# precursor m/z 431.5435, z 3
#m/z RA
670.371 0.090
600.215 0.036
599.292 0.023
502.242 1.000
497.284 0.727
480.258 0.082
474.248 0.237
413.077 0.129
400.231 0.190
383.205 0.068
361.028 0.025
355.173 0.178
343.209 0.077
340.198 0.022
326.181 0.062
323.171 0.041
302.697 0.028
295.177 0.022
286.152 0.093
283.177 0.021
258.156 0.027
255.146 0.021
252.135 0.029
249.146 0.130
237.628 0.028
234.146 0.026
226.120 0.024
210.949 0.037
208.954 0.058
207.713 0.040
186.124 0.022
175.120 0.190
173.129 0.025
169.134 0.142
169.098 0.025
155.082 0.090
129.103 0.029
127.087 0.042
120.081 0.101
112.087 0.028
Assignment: RES[+79.9663]FPVPGPAR
Assignment confidence: 99%
Chemical formula: C54H86N17O18P; Protein match: Uncharacterized protein (NCU00541, V5IQL3); Location: 76-86; Organism: Neurospora crassa; Stretches of unproven order: R1-E2, S3-F4, P5-V6, P9-A10
Annotated peaks:
  112.09 immonium R-NH3
  120.08 immonium F
  127.09 int PG-CO
  155.08 int PG
  169.10 int PA
  175.12 y1
  226.12 int GPA
  249.15 y5 2+
  252.14 int PGP
  258.16 a2
  286.15 b2
  323.17 int PGPA
  326.18 y3-NH3
  343.21 y3
  355.17 b3-H3PO4
  383.21 y4-NH3
  400.23 y4
  480.26 y5-NH3
  497.28 y5
  502.24 b4-H3PO4
  599.29 b5-H3PO4
  600.22 b4

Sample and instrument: The specimen is from Neurospora crassa. Sample details: strain: FGSC 2489; genotype: wild type; medium: Vogel's salts, pre-grown on 2% sucrose; treatment: D-glucose; dose: 2 mM; time: 2 minute; extract: IMAC phosphopeptide enrichment. enzyme=trypsin. The data come from Q Exactive.